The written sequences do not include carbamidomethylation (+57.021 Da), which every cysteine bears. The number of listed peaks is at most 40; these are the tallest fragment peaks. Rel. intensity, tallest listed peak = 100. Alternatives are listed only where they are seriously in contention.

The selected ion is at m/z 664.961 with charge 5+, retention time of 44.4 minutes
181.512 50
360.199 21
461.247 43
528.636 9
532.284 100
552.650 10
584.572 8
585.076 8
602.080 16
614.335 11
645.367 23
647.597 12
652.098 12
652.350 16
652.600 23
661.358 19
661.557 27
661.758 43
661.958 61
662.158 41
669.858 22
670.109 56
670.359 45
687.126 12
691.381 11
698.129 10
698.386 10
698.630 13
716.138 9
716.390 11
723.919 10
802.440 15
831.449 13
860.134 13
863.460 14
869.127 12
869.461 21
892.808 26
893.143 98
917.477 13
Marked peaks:
mz,ion
360.199,y3
461.247,y4
528.636,b15^3
532.284,y5
614.335,b18^3
645.367,y6
661.358,precursor-18^5
661.557,precursor-17^5
661.758,precursor-17^5 iso1
661.958,precursor-17^5 iso2
662.158,precursor-17^5 iso3
723.919,b14^2
869.127,b25^3
869.461,b25^3 iso1
892.808,b26^3
917.477,y9
Peptide matches:
1) KDTGEILGVHIIGLHAADLIHEASNAIATGQR 0.90
Molecular formula: C144H238N44O46; Intensity explained: 49%; Backbone bonds with an ion: 9 of 31; Protein match: Dihydrolipoyl dehydrogenase (CHLRE_01g016514v5, A0A2K3E5S1); Taxon: Chlamydomonas reinhardtii; Observed mass: 3319.769 Da

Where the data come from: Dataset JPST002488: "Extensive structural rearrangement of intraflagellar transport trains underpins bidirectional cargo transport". The specimen is from Chlamydomonas reinhardtii. Digestion enzyme: trypsin. The instrument used was Orbitrap Eclipse.